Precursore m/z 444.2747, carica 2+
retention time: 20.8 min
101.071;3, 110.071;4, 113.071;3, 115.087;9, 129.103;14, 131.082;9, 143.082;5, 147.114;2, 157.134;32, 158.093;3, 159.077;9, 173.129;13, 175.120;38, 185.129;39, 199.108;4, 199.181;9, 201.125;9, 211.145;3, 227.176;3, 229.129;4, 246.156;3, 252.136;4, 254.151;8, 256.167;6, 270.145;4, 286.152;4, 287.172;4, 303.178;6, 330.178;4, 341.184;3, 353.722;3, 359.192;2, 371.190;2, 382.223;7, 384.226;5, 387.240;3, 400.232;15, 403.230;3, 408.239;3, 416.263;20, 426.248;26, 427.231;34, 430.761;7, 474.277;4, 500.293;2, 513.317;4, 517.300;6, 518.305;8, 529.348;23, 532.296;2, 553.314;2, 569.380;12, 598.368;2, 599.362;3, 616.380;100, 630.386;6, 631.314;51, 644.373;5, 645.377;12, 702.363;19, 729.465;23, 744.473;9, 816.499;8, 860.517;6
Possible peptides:
* ASISLIQR (confident, 99%)
Mods: none
Theoretical neutral mass: 886.5236 Da
Precursor mass error: +12.6 ppm
Intensity explained: 38%
Bond coverage: 7 of 7
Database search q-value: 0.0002
Taxon: Nitratidesulfovibrio vulgaris
Stretches of unproven order: none
Ions assigned: {"immonium Q": 101.071, "a2": 131.082, "y1-NH3": 158.093, "b2": 159.077, "y1": 175.120, "b3-H2O": 254.151, "y2-NH3": 286.152, "y2": 303.178, "b4-H2O": 341.184, "b4": 359.192, "y3": 416.263, "y4": 529.348, "y5-H2O": 598.368, "y5": 616.380, "y6": 729.465, "y7": 816.499}

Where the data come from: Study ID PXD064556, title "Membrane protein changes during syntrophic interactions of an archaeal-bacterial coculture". The study covers Nitratidesulfovibrio vulgaris str. Hildenborough and Methanococcus maripaludis S2. The enzyme used for digestion was trypsin. MS2 spectra: HCD, acquired on Orbitrap Exploris 480.